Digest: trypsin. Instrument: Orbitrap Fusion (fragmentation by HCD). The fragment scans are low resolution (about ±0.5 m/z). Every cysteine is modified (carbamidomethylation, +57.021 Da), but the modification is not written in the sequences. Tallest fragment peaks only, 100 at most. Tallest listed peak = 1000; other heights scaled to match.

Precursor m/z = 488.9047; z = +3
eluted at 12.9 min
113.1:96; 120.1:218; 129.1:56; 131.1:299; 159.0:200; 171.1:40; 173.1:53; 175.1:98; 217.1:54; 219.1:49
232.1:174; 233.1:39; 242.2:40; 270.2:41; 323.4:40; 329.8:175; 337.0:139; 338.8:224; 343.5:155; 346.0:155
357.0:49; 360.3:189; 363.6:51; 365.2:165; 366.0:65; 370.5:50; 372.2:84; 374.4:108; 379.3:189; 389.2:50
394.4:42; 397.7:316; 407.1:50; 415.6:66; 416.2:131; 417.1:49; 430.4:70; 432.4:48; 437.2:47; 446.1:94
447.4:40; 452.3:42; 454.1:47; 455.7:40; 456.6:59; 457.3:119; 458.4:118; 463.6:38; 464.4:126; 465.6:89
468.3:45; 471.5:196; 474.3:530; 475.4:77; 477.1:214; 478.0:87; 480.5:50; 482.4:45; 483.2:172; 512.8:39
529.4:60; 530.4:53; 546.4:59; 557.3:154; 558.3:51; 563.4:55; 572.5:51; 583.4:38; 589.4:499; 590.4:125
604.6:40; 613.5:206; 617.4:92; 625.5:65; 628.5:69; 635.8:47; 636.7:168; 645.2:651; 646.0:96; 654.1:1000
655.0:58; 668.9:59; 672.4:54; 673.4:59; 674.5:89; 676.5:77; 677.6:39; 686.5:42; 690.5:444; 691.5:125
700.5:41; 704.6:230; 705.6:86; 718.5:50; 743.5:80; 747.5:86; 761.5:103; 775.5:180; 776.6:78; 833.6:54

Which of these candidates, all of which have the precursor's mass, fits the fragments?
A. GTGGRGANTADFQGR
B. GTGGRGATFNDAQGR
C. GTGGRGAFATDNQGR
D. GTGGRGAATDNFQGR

GTGGRGAFATDNQGR, choice C. Matched b and y ions by option: 11 for A, 12 for B, 16 for C and 12 for D.

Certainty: 99%
What each peak is: 175.1 is y1, 232.1 is y2, 360.3 is y3, 474.3 is y4, 589.4 is y5, 690.5 is y6, 346.0 is y6^2, 761.5 is y7, 654.1 is y13^2, 159.0 is b2, 557.3 is b7, 775.5 is b9, 617.4 is b13^2, 457.3 is y4-NH3, 131.1 is a2, 704.6 is y14^2 or b8, 483.2 is precursor-H2O^3, 120.1 is imm F, 475.4 is y4 13C, 558.3 is b7 13C, 590.4 is y5 13C, 691.5 is y6 13C, 776.6 is b9 13C